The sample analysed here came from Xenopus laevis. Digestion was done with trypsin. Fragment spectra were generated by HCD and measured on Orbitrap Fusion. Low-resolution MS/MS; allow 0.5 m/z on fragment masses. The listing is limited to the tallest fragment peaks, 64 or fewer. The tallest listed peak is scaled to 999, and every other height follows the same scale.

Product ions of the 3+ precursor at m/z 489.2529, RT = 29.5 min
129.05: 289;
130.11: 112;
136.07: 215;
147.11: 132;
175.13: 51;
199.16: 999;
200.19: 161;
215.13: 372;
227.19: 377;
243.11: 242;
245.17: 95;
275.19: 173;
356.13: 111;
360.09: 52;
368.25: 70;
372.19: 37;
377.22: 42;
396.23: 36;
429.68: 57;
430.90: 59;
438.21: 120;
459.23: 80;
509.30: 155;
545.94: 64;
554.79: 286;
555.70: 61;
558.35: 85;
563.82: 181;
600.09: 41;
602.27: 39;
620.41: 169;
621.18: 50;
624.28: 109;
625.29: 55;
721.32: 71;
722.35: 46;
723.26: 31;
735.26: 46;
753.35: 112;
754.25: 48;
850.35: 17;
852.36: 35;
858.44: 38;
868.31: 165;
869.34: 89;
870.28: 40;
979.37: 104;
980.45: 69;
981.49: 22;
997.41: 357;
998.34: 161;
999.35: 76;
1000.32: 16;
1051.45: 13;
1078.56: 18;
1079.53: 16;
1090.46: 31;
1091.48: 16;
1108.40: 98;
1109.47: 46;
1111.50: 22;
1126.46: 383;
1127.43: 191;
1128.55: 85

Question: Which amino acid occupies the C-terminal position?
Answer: Lysine [K].

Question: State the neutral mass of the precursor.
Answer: Result 1464.737 Da; calc: (m/z − 1.00728) × 3.

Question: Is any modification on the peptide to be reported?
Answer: No, there is none to report.

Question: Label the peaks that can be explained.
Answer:
147.11 → y1
275.19 → y2
438.21 → y3
509.30 → y4
624.28 → y5
753.35 → y6
377.22 → y6²⁺
868.31 → y7
997.41 → y8
1126.46 → y9
563.82 → y9²⁺
620.41 → y10²⁺
227.19 → b2
129.05 → y1-H2O
368.25 → y6-H2O²⁺
979.37 → y8-H2O
1108.40 → y9-H2O
554.79 → y9-H2O²⁺
199.16 → a2
136.07 → immonium Y
625.29 → y5 iso1
754.25 → y6 iso1
869.34 → y7 iso1
980.45 → y8-H2O iso1
998.34 → y8 iso1
1127.43 → y9 iso1

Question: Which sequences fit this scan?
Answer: {"LLIEEDEDAYKK": 0.99}

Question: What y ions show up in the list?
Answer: y1, y2, y3, y4, y5, y6, y7, y8, y9 and y10.